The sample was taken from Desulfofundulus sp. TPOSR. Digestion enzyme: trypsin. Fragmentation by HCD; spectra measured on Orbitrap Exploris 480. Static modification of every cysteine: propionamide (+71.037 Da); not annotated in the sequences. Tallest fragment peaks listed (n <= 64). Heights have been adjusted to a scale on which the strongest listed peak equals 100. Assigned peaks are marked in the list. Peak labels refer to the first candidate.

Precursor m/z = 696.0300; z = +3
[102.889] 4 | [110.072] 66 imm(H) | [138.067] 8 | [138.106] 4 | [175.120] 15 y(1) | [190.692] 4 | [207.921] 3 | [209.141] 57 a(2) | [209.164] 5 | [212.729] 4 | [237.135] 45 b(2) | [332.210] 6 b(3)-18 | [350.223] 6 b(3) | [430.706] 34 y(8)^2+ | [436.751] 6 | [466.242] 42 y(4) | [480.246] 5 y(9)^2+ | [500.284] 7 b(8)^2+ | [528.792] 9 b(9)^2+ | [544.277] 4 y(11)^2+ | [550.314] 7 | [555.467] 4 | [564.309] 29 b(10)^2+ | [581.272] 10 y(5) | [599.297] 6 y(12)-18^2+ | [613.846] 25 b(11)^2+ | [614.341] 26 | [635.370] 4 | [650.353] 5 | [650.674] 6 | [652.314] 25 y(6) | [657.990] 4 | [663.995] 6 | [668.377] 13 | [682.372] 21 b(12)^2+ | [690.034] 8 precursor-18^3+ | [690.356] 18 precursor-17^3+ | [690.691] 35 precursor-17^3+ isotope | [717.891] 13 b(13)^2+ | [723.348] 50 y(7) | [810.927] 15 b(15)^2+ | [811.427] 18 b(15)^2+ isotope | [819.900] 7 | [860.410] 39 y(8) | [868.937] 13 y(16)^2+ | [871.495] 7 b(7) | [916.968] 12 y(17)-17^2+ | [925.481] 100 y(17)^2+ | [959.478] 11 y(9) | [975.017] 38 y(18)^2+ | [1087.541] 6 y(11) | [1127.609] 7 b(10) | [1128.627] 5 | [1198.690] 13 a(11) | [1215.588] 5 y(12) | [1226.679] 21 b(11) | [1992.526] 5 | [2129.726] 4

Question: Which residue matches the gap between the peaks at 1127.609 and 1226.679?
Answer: Gap 99.070: valine (V), residue mass 99.068.

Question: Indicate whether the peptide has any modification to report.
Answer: No, nothing to report.

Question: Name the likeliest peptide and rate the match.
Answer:
#1 HVLVRHEQGAVHAADGYAR, 0.99